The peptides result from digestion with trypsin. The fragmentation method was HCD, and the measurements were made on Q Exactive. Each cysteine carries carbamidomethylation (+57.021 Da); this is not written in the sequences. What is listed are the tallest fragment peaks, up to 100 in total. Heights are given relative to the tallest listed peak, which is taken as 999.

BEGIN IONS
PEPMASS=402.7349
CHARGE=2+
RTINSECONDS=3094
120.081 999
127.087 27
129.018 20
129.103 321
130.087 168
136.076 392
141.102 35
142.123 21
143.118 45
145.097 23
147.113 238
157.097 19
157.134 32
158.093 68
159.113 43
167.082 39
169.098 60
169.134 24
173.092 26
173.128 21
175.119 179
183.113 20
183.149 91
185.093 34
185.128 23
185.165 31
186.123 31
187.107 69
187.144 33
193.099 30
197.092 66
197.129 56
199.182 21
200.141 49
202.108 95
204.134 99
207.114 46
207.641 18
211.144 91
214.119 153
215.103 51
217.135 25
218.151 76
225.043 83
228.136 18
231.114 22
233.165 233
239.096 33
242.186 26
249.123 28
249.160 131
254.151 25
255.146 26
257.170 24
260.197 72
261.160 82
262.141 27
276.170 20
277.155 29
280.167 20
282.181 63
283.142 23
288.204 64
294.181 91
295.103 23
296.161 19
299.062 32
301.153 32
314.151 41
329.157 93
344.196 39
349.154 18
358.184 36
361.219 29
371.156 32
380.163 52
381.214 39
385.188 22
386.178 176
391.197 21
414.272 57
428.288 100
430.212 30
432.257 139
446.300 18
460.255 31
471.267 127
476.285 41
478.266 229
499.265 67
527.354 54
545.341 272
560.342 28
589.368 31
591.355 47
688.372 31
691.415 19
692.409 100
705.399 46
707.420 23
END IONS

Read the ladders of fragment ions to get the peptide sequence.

The precursor ion (m/z 402.7349, charge 2+) has a neutral mass of 803.455 Da.

Start at 19.018 (water plus a proton) and follow the y series from the C-terminus:
y1 147.113: +128.095 = K
y2 294.181: +147.068 = F
y3 381.214: +87.033 = S
y4 478.266: +97.052 = P
y5 591.355: +113.089 = L/I
y6 705.399: +114.044 = N
Spacing between the final y ion and MH+: 99.06 = V

Calculated mass 803.454 Da; matched peptide VNIPSFK. The ladders do not distinguish L from I.

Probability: 0.99
Assignments: 147.113 is y(1), 294.181 is y(2), 381.214 is y(3), 478.266 is y(4), 591.355 is y(5), 705.399 is y(6), 214.119 is b(2), 129.103 is y(1)-H2O, 130.087 is y(1)-NH3, 276.170 is y(2)-H2O, 277.155 is y(2)-NH3, 460.255 is y(4)-H2O, 688.372 is y(6)-NH3, 344.196 is y(6)-H2O++, 197.092 is b(2)-NH3, 186.123 is a(2), 120.081 is imm(F)